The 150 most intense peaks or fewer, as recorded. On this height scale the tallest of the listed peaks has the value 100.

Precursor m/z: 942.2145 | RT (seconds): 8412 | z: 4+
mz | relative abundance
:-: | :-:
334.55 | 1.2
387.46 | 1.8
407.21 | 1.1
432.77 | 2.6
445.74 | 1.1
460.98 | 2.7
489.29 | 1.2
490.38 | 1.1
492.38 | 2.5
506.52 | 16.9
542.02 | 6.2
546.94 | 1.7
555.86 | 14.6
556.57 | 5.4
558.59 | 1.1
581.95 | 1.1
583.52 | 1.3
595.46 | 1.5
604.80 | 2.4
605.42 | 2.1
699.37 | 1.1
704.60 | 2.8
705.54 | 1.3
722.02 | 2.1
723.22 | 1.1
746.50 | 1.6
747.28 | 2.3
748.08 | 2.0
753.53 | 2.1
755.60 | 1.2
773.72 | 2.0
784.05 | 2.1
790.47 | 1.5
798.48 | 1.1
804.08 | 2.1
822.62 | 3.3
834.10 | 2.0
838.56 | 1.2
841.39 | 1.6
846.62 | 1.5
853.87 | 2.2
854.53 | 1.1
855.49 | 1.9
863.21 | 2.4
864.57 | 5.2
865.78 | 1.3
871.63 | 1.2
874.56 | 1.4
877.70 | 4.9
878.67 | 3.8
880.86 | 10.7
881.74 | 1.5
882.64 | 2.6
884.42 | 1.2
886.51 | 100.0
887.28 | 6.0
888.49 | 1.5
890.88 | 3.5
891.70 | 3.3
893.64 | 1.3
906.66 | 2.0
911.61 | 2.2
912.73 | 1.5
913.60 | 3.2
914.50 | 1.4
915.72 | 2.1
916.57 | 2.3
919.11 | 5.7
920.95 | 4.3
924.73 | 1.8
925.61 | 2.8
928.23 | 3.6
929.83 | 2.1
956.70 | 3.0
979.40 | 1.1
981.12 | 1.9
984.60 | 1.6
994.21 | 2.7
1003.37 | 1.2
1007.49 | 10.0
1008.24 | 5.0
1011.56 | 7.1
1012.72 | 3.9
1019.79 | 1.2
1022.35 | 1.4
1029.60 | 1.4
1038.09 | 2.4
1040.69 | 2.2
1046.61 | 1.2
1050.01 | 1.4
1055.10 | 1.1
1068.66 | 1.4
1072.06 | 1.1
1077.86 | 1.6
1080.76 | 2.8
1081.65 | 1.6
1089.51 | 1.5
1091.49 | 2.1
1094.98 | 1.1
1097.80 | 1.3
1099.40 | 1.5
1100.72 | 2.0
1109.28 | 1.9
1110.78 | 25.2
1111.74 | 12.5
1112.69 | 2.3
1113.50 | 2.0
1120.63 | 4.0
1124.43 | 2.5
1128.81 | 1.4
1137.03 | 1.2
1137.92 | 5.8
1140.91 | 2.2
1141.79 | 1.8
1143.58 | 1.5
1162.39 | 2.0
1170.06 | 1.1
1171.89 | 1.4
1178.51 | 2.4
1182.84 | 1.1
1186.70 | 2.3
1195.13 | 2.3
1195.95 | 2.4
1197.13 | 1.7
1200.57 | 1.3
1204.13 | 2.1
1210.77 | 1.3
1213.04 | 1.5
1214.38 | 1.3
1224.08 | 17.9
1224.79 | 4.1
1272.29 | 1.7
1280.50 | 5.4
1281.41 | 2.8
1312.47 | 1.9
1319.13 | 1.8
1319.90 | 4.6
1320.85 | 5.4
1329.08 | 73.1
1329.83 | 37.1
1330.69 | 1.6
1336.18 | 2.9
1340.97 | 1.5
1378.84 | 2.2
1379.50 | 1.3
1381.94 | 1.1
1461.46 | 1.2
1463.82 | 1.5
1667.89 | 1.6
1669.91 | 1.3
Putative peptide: RHPVDVC(cam)FVPIGDNFTMGIDDASYAINEFIKPK [98%]
Modified residues: carbamidomethylation on C7
Formula: C170H257N43O50S2
Calculated mass: 3764.8331 Da
Mass error: -1.1 ppm
Explained intensity: 51%
Bonds covered: 12 of 32
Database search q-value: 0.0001
Protein match: UPF0173 metal-dependent hydrolase NWMN_1601 (NWMN_1601, A6QHP1)
Organism: Staphylococcus aureus
Order not fixed by the main ion series: R1-D5, M17-K33
Identified fragments:
- 886.51: y24+++
- 1329.08: y24++
- 1110.78: b9
- 1224.08: y22++
- 506.52: b8++
- 555.86: b9++
- 1111.74: b9 iso1
- 1007.49: y18++
- 1011.56: b8
- 1137.92: y20++
- 1280.50: y23++
- 1320.85: b11
- 864.57: b7
- 1012.72: b8 iso1
- 928.23: b16++
- 956.70: y17++
- 704.60: b6
- 1080.76: y19++
- 1195.13: y21++
- 605.42: b5
- 705.54: b6 iso1

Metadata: Organism: Staphylococcus aureus subsp. aureus str. Newman. Proteins were subjected to digestion with trypsin. Fragmented using CID. Fragment tolerance: 0.5 m/z.